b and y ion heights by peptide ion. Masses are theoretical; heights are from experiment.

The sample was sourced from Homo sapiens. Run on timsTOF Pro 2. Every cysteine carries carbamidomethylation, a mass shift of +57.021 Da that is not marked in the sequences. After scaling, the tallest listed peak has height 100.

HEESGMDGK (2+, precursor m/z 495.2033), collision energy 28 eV
267.109	100	b2
396.151	65	b3
483.183	28	b4
507.223	55	y5
540.205	12	b5
671.245	13	b6
723.298	40	y7
786.272	33	b7
843.294	24	b8
852.340	46	y8

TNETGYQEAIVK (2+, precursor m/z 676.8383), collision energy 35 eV
246.181	60	y2
345.140	61	b3
359.265	13	y3
430.302	55	y4
446.188	25	b4
503.210	17	b5
559.345	27	y5
687.404	100	y6
794.332	39	b7
850.467	12	y7
907.488	65	y8
1008.536	63	y9
1137.579	12	y10

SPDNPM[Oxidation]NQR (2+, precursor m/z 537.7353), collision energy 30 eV
300.119	18	b3
303.178	10	y2
414.162	22	b4
417.220	6	y3
511.215	9	b5
564.256	25	y4
658.250	6	b6
661.309	100	y5
772.293	9	b7
775.352	12	y6
890.378	18	y7
900.352	9	b8

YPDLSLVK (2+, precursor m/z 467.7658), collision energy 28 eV
376.150	24	b3
446.297	56	y4
489.234	27	b4
559.381	90	y5
674.408	100	y6
771.461	66	y7

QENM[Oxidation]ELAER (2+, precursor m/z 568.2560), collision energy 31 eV
258.108	46	b2
304.162	13	y2
375.199	91	y3
488.283	100	y4
617.325	12	y5
648.229	38	b5
764.361	25	y6
832.351	26	b7
878.404	46	y7
1007.446	48	y8